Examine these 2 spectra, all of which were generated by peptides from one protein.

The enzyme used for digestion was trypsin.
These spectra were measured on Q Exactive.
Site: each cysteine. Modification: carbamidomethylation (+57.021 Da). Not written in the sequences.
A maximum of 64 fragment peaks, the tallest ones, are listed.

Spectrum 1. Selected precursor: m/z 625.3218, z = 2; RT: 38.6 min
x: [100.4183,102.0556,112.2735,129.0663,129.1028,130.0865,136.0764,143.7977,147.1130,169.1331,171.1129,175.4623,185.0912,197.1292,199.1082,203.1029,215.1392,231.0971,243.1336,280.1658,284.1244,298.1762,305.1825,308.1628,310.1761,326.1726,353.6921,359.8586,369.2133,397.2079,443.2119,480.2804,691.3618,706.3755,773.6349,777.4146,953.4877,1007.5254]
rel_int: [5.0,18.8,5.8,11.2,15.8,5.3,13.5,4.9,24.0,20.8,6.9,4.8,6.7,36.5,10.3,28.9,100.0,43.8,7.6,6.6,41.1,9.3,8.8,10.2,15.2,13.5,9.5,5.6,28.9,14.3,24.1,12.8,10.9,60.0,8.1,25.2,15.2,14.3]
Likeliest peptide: EITEAPEGIYK (99%)
Marked peaks:
| m/z | ion |
|---|---|
| 147.1130 | y1 |
| 310.1761 | y2 |
| 480.2804 | y4 |
| 706.3755 | y6 |
| 353.6921 | y6++ |
| 777.4146 | y7 |
| 243.1336 | b2 |
| 129.1028 | y1-H2O |
| 130.0865 | y1-NH3 |
| 326.1726 | b3-H2O |
| 102.0556 | a1 |
| 215.1392 | a2 |
| 171.1129 | internal GI |
| 203.1029 | internal TE-CO |
| 231.0971 | internal TE |
| 284.1244 | internal PEG |
| 397.2079 | internal PEGI |
| 136.0764 | immonium Y |

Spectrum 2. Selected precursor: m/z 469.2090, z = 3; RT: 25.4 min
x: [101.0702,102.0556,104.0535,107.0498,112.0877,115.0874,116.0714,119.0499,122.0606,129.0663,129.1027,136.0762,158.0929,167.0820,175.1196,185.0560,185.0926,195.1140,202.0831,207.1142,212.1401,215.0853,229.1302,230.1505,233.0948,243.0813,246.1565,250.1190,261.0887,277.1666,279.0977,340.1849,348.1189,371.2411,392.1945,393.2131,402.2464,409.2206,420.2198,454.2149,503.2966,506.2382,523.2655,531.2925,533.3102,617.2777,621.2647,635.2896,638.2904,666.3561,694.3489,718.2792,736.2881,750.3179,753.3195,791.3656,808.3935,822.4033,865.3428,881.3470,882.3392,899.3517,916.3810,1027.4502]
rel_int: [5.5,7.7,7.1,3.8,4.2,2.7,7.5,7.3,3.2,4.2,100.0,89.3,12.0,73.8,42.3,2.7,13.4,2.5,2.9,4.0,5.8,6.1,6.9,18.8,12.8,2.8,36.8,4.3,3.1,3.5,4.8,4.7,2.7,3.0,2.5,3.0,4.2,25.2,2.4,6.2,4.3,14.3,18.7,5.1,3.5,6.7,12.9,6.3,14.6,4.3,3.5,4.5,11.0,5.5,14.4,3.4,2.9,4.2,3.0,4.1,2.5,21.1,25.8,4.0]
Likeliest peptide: EMTKYDDNYAR (99%)
Marked peaks:
| m/z | ion |
|---|---|
| 175.1196 | y1 |
| 246.1565 | y2 |
| 409.2206 | y3 |
| 523.2655 | y4 |
| 638.2904 | y5 |
| 753.3195 | y6 |
| 916.3810 | y7 |
| 261.0887 | b2 |
| 158.0929 | y1-NH3 |
| 229.1302 | y2-NH3 |
| 392.1945 | y3-NH3 |
| 506.2382 | y4-NH3 |
| 621.2647 | y5-NH3 |
| 736.2881 | y6-NH3 |
| 899.3517 | y7-NH3 |
| 1027.4502 | y8-NH3 |
| 243.0813 | b2-H2O |
| 635.2896 | b5-H2O |
| 750.3179 | b6-H2O |
| 865.3428 | b7-H2O |
| 102.0556 | a1 |
| 233.0948 | a2 |
| 212.1401 | internal TK-H2O |
| 230.1505 | internal TK |
| 279.0977 | internal YD |
| 393.2131 | internal TKY |
| 104.0535 | immonium M |
| 112.0877 | immonium R-NH3 |
| 136.0762 | immonium Y |

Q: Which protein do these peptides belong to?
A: Extracellular solute-binding protein (HMPREF9195_01649, A0AA87TEN7, Treponema medium).

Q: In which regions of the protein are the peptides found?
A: EITEAPEGIYK (395-405), EMTKYDDNYAR (427-437).

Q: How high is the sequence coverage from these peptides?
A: Of 520 residues, they cover 22 (4%).